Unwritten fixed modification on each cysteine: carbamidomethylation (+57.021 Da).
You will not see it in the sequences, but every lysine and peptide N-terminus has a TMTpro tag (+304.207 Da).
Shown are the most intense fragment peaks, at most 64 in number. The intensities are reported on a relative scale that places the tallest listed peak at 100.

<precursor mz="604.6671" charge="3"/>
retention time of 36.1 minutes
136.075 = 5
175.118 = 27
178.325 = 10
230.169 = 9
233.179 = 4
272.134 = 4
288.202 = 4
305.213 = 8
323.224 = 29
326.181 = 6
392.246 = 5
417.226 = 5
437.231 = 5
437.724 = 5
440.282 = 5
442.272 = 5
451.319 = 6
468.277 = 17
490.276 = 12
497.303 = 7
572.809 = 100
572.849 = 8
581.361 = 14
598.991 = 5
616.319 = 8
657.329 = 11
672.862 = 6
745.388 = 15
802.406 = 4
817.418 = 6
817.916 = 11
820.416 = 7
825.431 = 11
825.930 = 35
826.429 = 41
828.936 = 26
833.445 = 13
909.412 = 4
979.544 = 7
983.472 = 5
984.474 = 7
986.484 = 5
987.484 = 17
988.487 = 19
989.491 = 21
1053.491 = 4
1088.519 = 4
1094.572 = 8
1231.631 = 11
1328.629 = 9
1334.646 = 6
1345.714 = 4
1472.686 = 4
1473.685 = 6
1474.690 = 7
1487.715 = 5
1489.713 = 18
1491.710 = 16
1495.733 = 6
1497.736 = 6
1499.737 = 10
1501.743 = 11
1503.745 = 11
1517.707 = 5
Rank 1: YISKYEMNR (0.80)
Measured neutral mass: 1810.979 Da
Identified fragments:
572.809	y6++
175.118	y1
468.277	b1
581.361	b2
1231.631	y7
616.319	y7++
305.213	tag ion
672.862	y8++
440.282	a1
136.075	immonium Y
598.991	parent-NH3+++
272.134	y2-NH3

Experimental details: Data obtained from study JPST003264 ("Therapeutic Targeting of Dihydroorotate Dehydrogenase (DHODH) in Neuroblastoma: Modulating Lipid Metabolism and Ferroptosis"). Source species: Homo sapiens. Conditions of this sample: strain: SK-N-BE(2)C; material: cells; medium: DMEM with 10% fetal bovine serum; mixed conditions: Regorafenib vs DMSO vehicle, DHODH shRNA knockdown vs LacZ control; fraction: fraction 7. The protein sample was treated with trypsin for digestion. MS/MS on Orbitrap Fusion Lumos, fragmentation by HCD.